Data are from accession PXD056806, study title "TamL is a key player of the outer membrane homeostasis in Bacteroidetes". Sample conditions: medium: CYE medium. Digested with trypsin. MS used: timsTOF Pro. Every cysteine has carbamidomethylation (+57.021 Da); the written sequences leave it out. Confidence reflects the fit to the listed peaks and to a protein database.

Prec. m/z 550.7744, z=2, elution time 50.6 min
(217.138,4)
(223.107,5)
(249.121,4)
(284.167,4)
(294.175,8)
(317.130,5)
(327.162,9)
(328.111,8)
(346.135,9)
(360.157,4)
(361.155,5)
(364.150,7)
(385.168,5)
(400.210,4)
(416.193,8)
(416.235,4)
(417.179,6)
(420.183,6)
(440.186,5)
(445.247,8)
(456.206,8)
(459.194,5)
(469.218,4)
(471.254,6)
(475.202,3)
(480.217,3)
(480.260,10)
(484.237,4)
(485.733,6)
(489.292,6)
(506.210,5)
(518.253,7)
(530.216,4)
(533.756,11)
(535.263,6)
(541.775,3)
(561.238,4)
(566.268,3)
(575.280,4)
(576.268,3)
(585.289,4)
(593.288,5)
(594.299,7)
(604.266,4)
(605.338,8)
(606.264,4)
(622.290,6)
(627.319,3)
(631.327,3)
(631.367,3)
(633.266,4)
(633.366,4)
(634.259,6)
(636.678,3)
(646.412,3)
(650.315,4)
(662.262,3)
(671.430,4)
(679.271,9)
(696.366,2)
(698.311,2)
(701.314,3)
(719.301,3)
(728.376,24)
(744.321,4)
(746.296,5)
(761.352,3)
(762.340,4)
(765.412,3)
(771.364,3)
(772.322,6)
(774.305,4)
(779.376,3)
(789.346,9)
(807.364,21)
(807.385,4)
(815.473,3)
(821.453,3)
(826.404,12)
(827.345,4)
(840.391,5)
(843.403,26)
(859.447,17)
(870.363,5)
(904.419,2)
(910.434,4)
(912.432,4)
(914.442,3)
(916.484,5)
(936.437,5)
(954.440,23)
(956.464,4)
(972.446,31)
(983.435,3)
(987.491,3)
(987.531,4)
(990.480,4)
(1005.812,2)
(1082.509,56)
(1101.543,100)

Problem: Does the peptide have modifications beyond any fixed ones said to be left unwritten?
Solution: No.

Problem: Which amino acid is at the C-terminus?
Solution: Lysine (K)

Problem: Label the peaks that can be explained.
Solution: 480.260 is y3 +WFK | 728.376 is y5 +TF | 843.403 is y6 +D | 972.446 is y7 +E | 807.364 is b6 | 954.440 is b7 +F | 456.206 is b4-H2O | 604.266 is b5-NH3 | 789.346 is b6-H2O | 779.376 is a6 | 541.775 is prec-H2O²⁺ | 364.150 is internal DTF

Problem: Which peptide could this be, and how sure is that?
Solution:
1) KEDTFWFK [99%]

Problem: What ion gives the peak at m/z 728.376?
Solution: m/z: 728.376 | Ion: y5 | Description: the last 5 residues (TFWFK), charge 1+

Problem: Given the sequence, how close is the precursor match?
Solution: Compared with the calculated m/z (550.7742), the error amounts to +0.4 ppm.

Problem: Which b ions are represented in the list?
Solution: b6 and b7.